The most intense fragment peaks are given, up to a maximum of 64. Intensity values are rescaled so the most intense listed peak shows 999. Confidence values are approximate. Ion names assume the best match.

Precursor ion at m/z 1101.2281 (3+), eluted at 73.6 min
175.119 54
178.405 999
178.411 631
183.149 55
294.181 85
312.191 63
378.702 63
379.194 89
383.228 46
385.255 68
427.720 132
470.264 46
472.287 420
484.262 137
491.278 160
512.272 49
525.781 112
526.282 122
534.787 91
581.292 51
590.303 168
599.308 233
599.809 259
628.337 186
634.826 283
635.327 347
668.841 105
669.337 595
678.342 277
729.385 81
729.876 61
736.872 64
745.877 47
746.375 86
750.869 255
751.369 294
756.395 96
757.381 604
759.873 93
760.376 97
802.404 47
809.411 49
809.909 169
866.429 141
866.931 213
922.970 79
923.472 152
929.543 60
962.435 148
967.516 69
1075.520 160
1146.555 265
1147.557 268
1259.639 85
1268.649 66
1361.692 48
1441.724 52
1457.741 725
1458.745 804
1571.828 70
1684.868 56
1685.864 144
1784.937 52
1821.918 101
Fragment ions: {"y13 13C": 1458.745, "y13": 1457.741, "b4": 757.381, "b10-H2O++": 669.337, "y4": 472.287, "b9++ 13C": 635.327, "b11-H2O++ 13C": 751.369, "b9++": 634.826, "b10++": 678.342, "y10 13C": 1147.557, "y10": 1146.555, "b8++ 13C": 599.809, "b11-H2O++": 750.869, "b8++": 599.308, "b13++ 13C": 866.931, "b3": 628.337, "b8-H2O++": 590.303, "y9": 1075.520, "b2": 491.278, "b14++ 13C": 923.472, "y8": 962.435, "b13++": 866.429, "b6++": 484.262, "b5++": 427.720, "b7-H2O++ 13C": 526.282, "b7-H2O++": 525.781, "b11++ 13C": 760.376, "b11++": 759.873, "b7++": 534.787, "b4++": 379.194, "y11": 1259.639, "int PLT-H2O": 294.181, "a4": 729.385, "b14++": 922.970, "b6": 967.516, "y3": 385.255, "b9": 1268.649, "int PLT": 312.191, "y15": 1684.868, "y1": 175.119, "b12++": 809.411, "int PLTEA": 512.272, "y7": 802.404, "int PTIA": 383.228}
Proposed peptide: (+304.21)-ADHQ(+0.98)PLTEASYVNLPTIALC(+57.02)NTDSPLR
Match confidence: confident, 99%
Alternatives: n/a
Chemical formula: C137[13C]7H230N36[15N]2O48S
Theoretical neutral mass: 3300.6621 Da
Mass error: +0.1 ppm
Bond coverage: 21 of 26
Order not shown by the fragments: A1-D2, P15-T16, N21-D23, P25-L26

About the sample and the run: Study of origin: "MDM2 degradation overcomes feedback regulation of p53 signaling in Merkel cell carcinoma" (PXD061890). Derived from Homo sapiens. Protein digestion was performed with trypsin. The peptide ions were fragmented by HCD; the mass spectrometer was Orbitrap Fusion Lumos.